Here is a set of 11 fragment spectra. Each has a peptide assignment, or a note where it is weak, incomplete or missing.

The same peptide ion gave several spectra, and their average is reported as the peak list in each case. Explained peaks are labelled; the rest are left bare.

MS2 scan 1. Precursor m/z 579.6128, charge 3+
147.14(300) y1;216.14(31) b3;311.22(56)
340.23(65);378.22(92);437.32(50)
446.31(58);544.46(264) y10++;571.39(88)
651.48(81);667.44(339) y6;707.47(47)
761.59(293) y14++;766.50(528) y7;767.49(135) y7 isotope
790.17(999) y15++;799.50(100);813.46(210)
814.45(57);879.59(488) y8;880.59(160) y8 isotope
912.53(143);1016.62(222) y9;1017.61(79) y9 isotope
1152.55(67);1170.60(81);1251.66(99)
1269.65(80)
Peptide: GTGGFDDAHLVNGSVYK, confident, 99%

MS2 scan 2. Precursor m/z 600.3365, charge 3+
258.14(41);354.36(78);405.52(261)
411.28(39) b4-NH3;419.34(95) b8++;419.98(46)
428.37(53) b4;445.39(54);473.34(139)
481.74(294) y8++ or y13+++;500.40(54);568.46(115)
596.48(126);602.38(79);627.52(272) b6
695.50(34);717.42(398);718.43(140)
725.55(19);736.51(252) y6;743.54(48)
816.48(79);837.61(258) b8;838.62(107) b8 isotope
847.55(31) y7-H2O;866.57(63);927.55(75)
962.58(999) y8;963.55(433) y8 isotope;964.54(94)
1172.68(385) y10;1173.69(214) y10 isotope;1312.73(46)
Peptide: KIDAAKPIPEVFEDVK, probable, 90%

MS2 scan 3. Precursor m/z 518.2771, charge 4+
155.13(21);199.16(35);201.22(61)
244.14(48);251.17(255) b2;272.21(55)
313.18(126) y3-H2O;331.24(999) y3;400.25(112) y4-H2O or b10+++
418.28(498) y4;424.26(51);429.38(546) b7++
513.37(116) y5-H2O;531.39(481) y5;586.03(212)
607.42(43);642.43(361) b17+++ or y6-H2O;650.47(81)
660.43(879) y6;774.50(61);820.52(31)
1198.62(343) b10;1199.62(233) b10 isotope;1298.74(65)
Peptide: IHEEHPNVLEVIELSPSK, probable, 90%

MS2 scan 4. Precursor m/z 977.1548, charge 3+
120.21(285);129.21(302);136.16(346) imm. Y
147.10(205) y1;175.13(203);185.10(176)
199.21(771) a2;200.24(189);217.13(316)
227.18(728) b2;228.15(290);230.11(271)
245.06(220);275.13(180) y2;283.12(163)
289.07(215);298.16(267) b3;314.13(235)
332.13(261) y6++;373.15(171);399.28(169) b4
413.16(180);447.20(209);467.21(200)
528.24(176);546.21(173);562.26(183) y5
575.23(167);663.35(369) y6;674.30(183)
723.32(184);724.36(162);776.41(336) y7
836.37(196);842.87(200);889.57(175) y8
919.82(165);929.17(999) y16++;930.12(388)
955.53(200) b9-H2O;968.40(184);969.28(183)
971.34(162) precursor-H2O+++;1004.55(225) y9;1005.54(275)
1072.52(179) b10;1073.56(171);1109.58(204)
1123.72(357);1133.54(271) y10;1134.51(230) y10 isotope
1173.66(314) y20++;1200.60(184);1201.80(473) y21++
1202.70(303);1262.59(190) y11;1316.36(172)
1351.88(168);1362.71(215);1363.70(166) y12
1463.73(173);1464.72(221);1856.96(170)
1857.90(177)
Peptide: ILATQGTC[Carbamidomethyl]QVPFSYTQ[Deamidated]EDILTTGEKK, likely, 70%; or ILATQGTC[Carbamidomethyl]Q[Deamidated]VPFSYTQEDILTTGEKK, unlikely, 15%; or ILATQ[Deamidated]GTC[Carbamidomethyl]QVPFSYTQEDILTTGEKK, unlikely, 15%
The peaks do not settle the modification site.

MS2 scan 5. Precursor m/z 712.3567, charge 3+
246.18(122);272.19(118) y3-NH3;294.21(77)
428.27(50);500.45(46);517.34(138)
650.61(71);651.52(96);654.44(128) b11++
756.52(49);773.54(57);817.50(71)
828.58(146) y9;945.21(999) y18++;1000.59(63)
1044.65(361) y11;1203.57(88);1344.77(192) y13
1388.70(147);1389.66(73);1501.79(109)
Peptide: FVSWDGVHYTDAANALVAAK, probable, 90%

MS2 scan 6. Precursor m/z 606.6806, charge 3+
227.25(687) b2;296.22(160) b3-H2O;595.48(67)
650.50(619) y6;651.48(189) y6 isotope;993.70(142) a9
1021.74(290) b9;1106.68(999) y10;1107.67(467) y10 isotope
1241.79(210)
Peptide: ILSLERPVLFADFAAR, probable, 90%

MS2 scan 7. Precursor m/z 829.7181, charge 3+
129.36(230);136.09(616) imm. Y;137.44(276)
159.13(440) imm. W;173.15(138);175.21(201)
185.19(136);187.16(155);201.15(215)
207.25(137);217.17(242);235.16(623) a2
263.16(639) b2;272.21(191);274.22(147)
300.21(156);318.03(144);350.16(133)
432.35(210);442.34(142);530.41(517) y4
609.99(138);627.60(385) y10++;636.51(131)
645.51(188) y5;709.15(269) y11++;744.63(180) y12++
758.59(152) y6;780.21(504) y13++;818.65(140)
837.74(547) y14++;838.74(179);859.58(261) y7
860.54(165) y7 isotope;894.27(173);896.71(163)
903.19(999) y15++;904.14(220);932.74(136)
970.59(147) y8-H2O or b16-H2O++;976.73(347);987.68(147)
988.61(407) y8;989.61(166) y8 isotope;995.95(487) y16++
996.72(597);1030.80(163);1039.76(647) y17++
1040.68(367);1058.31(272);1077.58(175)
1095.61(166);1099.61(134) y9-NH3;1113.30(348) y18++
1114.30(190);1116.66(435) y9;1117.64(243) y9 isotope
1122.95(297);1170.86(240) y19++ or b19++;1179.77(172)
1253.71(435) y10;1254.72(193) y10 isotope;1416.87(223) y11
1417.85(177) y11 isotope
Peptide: FDFSWMDAAYHQETLDNLRK, confident, 99%

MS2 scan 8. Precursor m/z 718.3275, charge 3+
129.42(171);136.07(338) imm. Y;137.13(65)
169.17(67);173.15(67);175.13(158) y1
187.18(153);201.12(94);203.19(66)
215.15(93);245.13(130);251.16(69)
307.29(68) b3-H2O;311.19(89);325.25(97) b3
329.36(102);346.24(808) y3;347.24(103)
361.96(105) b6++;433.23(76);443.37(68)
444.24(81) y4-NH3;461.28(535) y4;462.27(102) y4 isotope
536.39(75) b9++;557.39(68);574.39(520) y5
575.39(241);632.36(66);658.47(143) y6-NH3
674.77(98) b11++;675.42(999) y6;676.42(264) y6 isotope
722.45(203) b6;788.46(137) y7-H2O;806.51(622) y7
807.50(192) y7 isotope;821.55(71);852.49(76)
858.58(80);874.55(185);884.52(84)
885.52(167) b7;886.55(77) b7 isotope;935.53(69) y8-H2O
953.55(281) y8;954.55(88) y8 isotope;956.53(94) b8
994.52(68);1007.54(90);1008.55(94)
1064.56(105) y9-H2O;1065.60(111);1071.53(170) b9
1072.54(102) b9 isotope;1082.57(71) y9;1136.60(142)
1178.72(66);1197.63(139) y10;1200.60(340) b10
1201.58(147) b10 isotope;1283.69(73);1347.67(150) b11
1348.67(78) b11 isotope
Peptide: KPVSYM[Oxidation]YADEFMTLDGNR, confident, 99%

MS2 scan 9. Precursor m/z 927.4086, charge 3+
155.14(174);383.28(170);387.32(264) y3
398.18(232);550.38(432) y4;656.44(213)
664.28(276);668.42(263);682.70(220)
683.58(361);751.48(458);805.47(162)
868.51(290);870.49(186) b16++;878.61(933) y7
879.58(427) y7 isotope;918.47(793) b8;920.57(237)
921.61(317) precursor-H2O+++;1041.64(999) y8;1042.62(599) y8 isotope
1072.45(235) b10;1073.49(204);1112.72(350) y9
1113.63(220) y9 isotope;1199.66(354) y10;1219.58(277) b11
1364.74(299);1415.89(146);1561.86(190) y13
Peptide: IDAHSM[Oxidation]C[Carbamidomethyl]SPGFSC[Carbamidomethyl]DSAYQVTYIVR, probable, 90%

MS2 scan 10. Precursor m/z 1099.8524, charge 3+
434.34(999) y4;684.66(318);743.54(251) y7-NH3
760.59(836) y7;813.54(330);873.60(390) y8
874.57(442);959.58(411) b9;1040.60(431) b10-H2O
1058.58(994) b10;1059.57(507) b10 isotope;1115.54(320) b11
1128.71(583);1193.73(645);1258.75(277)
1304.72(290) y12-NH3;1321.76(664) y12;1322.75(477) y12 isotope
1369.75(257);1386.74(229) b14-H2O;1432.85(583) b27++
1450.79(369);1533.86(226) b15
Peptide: FVTSDGHNTVGSTTEESVQEGDM[Oxidation]IVNLSSIK, probable, 90%

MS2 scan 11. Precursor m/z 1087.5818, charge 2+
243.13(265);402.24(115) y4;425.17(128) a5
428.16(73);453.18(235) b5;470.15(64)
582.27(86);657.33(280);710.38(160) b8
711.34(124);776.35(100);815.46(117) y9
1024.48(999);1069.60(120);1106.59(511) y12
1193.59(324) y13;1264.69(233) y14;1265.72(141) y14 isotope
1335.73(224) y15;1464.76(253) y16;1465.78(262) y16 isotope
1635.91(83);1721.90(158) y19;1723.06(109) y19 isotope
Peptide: GAPQVSGIEAASPGHAAVTAALAK, probable, 90%

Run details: In terms of species, the sample is from Zea mays. Fragmented using HCD. Fragments were measured at unit resolution, so match them within 0.5 m/z.